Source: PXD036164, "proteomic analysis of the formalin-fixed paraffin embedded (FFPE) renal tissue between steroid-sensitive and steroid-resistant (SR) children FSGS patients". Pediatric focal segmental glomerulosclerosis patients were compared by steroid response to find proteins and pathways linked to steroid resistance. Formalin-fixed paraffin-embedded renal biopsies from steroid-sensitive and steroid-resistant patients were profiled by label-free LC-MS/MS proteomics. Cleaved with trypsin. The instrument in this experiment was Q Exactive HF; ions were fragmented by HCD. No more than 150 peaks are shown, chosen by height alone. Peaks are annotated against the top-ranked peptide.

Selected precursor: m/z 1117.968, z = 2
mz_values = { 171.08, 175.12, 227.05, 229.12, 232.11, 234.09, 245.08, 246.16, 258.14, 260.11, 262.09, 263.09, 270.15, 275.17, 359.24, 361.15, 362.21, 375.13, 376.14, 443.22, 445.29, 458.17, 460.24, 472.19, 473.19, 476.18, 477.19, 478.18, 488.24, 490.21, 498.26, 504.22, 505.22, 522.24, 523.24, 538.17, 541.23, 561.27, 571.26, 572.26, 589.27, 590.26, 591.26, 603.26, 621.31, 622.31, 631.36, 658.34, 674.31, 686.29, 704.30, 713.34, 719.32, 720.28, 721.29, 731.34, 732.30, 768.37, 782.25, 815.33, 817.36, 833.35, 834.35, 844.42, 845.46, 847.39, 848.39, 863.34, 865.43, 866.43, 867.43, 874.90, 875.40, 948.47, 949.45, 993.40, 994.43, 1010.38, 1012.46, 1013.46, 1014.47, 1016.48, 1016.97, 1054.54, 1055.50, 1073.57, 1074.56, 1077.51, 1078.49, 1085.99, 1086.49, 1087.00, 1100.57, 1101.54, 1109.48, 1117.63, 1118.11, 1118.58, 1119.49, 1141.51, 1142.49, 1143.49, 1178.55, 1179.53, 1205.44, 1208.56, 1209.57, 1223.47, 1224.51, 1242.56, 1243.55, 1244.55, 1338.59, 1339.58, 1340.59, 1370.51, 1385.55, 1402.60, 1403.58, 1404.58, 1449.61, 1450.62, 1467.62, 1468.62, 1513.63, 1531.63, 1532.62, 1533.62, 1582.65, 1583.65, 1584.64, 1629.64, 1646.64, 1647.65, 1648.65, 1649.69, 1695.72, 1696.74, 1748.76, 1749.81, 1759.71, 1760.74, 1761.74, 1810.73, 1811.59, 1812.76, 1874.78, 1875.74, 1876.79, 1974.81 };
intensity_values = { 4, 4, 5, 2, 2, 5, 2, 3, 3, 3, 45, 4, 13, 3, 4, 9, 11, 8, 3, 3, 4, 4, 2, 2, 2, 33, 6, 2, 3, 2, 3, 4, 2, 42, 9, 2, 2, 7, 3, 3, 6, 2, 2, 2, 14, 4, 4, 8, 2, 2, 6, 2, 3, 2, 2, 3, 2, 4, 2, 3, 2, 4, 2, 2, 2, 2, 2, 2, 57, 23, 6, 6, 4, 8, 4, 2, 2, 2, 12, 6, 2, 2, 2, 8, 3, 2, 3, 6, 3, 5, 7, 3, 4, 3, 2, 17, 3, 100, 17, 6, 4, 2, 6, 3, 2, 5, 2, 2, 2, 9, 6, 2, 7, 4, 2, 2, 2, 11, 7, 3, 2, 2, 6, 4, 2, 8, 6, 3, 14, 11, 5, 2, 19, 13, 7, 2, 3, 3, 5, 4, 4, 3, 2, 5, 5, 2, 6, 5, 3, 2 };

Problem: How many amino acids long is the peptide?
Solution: The peptide has 18 residues.

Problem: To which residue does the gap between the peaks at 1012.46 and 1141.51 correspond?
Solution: Gap of 129.05 observed, consistent with residue mass 129.04 for glutamate (E).

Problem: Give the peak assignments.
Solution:
275.17: y2+
362.21: y3+
522.24: y4+
621.31: y5+
768.37: y6+
865.43: y7+
1012.46: y8+
1141.51: y9+
571.26: y9++
1242.56: y10+
1402.60: y11+
1531.63: y12+
1646.64: y13+
1759.71: y14+
1874.78: y15+
262.09: b2+
361.15: b3+
476.18: b4+
589.27: b5+
704.30: b6+
833.35: b7+
1223.47: b10+
1370.51: b11+
258.14: y2-NH3+
504.22: y4-H2O+
505.22: y4-NH3+
848.39: y7-NH3+
948.47: y8-CH4SO+
1077.51: y9-CH4SO+
1178.55: y10-CH4SO+
1338.59: y11-CH4SO+
1385.55: y11-NH3+
1513.63: y12-H2O+
1629.64: y13-NH3+
458.17: b4-H2O+
686.29: b6-H2O+
815.33: b7-H2O+
1205.44: b10-H2O+
1649.69: b14-CH4SO+
234.09: a2+
561.27: a5+
229.12: internal DI
232.11: internal C(cam)V-CO
245.08: internal DE
260.11: internal C(cam)V
375.13: internal C(cam)VD
443.22: internal VDID
538.17: internal C(cam)TEM(ox)
719.32: internal PFVC(cam)SQ
263.09: b2+ isotope
376.14: internal C(cam)VD isotope
477.19: b4+ isotope
523.24: y4+ isotope
622.31: y5+ isotope
834.35: b7+ isotope
866.43: y7+ isotope
1013.46: y8+ isotope
1014.47: y8+ 2nd isotope
1243.55: y10+ isotope
1244.55: y10+ 2nd isotope
1339.58: y11-CH4SO+ isotope
1340.59: y11-CH4SO+ 2nd isotope
1532.62: y12+ isotope
1533.62: y12+ 2nd isotope
1647.65: y13+ isotope
1648.65: y13+ 2nd isotope

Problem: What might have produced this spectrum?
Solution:
- TC(cam)VDIDEC(cam)TEM(ox)PFVC(cam)SQK	secure

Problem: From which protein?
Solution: Low-density lipoprotein receptor-related protein 2 (LRP2, P98164), residues 3149 to 3166.